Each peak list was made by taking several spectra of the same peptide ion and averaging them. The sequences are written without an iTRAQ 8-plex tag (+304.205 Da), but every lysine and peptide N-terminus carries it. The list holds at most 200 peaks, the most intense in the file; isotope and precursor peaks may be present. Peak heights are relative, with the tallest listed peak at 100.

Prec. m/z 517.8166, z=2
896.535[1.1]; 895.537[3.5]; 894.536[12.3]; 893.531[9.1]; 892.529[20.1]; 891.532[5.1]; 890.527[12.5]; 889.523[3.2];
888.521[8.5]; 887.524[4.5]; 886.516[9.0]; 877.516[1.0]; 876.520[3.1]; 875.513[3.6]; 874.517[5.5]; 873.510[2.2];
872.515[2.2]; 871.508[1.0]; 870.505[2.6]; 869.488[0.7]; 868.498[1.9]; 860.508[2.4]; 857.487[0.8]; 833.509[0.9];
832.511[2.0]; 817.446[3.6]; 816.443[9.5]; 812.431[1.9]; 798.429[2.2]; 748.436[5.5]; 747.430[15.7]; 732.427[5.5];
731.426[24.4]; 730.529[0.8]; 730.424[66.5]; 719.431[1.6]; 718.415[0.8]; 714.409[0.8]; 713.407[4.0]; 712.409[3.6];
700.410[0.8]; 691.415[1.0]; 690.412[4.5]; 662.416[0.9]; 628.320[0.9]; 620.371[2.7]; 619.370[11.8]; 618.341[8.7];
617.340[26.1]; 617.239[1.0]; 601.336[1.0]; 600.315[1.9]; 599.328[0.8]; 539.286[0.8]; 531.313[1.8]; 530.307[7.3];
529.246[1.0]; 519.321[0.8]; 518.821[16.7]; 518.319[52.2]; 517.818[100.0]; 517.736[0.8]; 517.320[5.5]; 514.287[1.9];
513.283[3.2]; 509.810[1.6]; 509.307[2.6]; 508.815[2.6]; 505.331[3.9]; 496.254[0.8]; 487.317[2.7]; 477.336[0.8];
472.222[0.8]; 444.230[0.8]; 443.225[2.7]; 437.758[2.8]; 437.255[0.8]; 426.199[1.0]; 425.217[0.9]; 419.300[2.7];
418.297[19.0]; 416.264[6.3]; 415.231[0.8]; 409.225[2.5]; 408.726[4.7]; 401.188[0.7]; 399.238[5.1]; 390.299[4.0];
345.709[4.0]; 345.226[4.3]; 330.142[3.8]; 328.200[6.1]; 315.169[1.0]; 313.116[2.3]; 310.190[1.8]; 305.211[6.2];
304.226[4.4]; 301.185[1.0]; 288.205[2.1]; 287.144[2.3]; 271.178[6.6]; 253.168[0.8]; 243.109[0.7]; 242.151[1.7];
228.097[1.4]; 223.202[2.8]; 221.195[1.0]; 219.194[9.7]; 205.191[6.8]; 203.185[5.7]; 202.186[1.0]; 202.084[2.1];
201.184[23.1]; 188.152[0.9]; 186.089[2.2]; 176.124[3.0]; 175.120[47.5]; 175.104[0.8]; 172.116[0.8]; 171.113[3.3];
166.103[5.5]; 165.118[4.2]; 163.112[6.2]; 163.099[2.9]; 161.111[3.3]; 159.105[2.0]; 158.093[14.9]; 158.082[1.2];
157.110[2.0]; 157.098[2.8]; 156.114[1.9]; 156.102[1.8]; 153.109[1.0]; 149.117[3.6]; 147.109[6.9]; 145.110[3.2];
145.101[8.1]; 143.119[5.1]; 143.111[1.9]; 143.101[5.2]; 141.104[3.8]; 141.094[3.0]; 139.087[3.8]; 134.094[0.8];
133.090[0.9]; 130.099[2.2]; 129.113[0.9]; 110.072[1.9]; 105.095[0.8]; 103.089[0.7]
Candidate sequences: {"LSNAGIR": 0.99}
PTMs: only the fixed ones
Formula: C37[13C]7H79N14[15N]O13
Calculated monoisotopic mass: 1033.6187 Da
Matched intensity: 50%
Bonds covered: 6 of 6
From protein: Threonine--tRNA ligase (thrS, P0A8M3)
Organism: Escherichia coli
Annotation:
precursor++ 517.818
precursor++ iso1 518.319
y1 175.120
y6 617.340
b1 418.297
precursor++ iso2 518.821
b5 747.430
y1-NH3 158.093
b3 619.370
y6 iso1 618.341
y5 530.307
y2-NH3 271.178
y4 416.264
whole tag 305.211
y3-NH3 328.200
b5 iso1 748.436
int. GI-CO 143.119
y4-NH3 399.238
b4 690.412
y3 345.226
a1 390.299
b2 505.331
int. SNAG 330.142
int. GI 171.113
y5-NH3 513.283
y1 iso1 176.124
b2-H2O 487.317
b1 iso1 419.300
b3 iso1 620.371
precursor-H2O++ 508.815
precursor-NH3++ 509.307
int. NA 186.089
y2 288.205
int. SN 202.084
y1-H2O 157.110
y6-NH3 600.315
y5-NH3 iso1 514.287
y5 iso1 531.313
int. AGI 242.151
a5 719.431
precursor-NH3++ iso1 509.810
b4 iso1 691.415
a4 662.416
immonium R 129.113
y6-H2O 599.328
precursor++ iso3 519.321
a2 477.336
int. GI iso1 172.116
int. NAG 243.109

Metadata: Source organism: Escherichia coli. The technique used to fragment the peptides was HCD.